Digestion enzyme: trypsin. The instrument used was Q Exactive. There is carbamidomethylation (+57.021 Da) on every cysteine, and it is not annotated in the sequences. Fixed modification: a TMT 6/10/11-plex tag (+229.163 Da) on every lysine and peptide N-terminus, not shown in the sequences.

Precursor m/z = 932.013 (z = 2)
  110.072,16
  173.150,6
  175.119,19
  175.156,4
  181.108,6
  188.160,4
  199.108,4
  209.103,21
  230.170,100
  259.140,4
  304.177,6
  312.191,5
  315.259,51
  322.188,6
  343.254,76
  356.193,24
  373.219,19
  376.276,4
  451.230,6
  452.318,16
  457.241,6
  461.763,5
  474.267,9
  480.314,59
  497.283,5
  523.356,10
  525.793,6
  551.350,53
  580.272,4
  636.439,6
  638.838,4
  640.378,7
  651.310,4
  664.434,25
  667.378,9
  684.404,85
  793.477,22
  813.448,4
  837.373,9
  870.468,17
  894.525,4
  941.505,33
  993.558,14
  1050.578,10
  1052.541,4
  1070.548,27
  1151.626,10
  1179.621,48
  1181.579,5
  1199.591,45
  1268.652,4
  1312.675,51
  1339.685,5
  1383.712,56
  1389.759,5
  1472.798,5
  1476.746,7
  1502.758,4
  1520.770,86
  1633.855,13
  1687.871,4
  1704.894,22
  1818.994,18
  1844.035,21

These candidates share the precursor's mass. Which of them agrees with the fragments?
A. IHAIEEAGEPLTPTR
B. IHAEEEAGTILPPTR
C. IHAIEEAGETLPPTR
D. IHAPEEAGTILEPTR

Select A (IHAIEEAGEPLTPTR). b and y ions matched to peaks: 24 for A, 8 for B, 21 for C and 8 for D.

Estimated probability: 99%
Matched peaks:
175.119	y1
373.219	y3
474.267	y4
684.404	y6
813.448	y7
870.468	y8
941.505	y9
1070.548	y10
1199.591	y11
1312.675	y12
1383.712	y13
1520.770	y14
343.254	b1
480.314	b2
551.350	b3
664.434	b4
793.477	b5
993.558	b7
497.283	b7++
1050.578	b8
525.793	b8++
1179.621	b9
638.838	b10++
1389.759	b11
259.140	y2-NH3
356.193	y3-NH3
457.241	y4-NH3
667.378	y6-NH3
1052.541	y10-H2O
1181.579	y11-H2O
1502.758	y14-H2O
1472.798	b12-H2O
315.259	a1
452.318	a2
523.356	a3
636.439	a4
1151.626	a9
181.108	internal HA-CO
199.108	internal TP
209.103	internal HA
312.191	internal PLT
322.188	internal HAI
451.230	internal HAIE
110.072	imm(H)
230.170	whole tag